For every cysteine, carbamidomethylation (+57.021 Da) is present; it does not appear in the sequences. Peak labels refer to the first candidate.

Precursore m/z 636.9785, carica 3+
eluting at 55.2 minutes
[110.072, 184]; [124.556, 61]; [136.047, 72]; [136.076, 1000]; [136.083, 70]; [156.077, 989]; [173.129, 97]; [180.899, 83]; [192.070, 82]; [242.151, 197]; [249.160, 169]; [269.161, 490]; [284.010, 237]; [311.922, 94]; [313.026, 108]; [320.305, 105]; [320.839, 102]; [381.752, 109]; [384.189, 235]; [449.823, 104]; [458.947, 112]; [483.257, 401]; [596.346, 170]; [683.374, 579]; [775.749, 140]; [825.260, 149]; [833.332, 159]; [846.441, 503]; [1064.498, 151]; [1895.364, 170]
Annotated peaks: y_1 156.077, y_2 269.161, y_3 384.189, y_4 483.257, y_5 596.346, y_6 683.374, y_7 846.441, b_2 242.151, b_7-H2O 833.332, imm(H) 110.072, imm(Y) 136.076
Suggested sequence: LQDEYDSVLYSIVDLH
How sure: high
Other contenders: none close
Modifications: none
Elemental formula: C86H129N19O30
Error: -0.8 ppm
Share of listed intensity explained: 69%
Backbone bonds with an ion: 8 of 15
Organism: Homo sapiens
Observed mass: 1907.914 Da

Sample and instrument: In terms of species, the sample is from Homo sapiens. Tandem mass spectra were obtained by HCD.